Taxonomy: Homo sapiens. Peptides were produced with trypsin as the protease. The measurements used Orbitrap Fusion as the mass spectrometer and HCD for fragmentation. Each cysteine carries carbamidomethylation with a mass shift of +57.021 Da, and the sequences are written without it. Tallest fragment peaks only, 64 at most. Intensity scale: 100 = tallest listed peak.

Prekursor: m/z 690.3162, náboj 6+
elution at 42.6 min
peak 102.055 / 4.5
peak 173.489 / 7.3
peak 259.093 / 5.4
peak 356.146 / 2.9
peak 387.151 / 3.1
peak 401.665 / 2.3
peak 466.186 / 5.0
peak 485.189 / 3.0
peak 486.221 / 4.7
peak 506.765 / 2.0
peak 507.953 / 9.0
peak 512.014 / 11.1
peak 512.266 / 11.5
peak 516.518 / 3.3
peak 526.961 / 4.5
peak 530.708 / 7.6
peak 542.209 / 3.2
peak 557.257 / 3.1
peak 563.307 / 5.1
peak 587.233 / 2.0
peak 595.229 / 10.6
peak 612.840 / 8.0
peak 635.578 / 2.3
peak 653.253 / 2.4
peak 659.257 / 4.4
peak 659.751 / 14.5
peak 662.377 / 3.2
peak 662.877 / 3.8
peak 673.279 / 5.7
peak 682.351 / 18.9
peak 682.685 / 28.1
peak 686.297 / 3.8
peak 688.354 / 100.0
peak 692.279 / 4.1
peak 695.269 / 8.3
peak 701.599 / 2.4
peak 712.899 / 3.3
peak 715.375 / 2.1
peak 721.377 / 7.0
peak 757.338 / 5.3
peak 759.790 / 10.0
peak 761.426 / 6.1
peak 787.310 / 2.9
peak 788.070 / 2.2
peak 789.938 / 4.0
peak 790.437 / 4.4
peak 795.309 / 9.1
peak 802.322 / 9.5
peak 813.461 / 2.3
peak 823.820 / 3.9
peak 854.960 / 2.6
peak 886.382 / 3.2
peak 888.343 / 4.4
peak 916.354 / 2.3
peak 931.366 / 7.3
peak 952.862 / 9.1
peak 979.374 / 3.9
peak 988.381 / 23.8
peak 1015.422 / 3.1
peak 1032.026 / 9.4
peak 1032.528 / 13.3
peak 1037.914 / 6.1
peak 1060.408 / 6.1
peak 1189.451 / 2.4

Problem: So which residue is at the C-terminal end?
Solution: Lysine, i.e. K.

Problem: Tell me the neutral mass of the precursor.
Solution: By the relation M = (m/z − 1.00728) × 6, M is 4135.854 Da.

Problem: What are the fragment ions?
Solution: 506.765 -> y9^2+ | 563.307 -> y10^2+ +L | 612.840 -> y11^2+ +V | 662.377 -> y12^2+ +V | 712.899 -> y13^2+ +T | 761.426 -> y14^2+ +P | 507.953 -> y14^3+ | 789.938 -> y15^2+ +G | 526.961 -> y15^3+ | 1032.026 -> y19^2+ | 688.354 -> y19^3+ | 721.377 -> y20^3+ +V | 788.070 -> y22^3+ +EA | 673.279 -> b5 | 802.322 -> b6 +E | 401.665 -> b6^2+ | 931.366 -> b7 +E | 466.186 -> b7^2+ | 1060.408 -> b8 +E | 530.708 -> b8^2+ | 1189.451 -> b9 +E | 595.229 -> b9^2+ | 659.751 -> b10^2+ +E | 695.269 -> b11^2+ +A | 759.790 -> b12^2+ +E | 795.309 -> b13^2+ +A | 823.820 -> b14^2+ +G | 888.343 -> b15^2+ +E | 952.862 -> b16^2+ +E | 988.381 -> b17^2+ +A | 1037.914 -> b18^2+ +V | 979.374 -> b17-18^2+ | 259.093 -> int EE | 356.146 -> int PEE | 387.151 -> int EAGE | 485.189 -> int PEEE | 542.209 -> int PEEEG | 102.055 -> E immonium | 662.877 -> y12^2+ iso1 | 790.437 -> y15^2+ iso1 | 1032.528 -> y19^2+ iso1

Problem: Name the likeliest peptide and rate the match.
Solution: REEEEEEEEEAEAGEEAVPEEEGPTVVLNPHPSLGYK [firm, 99%]

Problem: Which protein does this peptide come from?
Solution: Chromogranin-A (CHGA, P10645), residues 227 to 263.

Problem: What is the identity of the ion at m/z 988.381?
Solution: For m/z 988.381, the assignment is b17^2+: the first 17 residues (REEEEEEEEEAEAGEEA), charge 2+.

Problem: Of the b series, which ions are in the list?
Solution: b5, b6, b7, b8, b9, b10, b11, b12, b13, b14, b15, b16, b17 and b18.

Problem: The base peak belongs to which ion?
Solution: Identity of m/z 688.354: y19^3+ - the last 19 residues (PEEEGPTVVLNPHPSLGYK), charge 3+.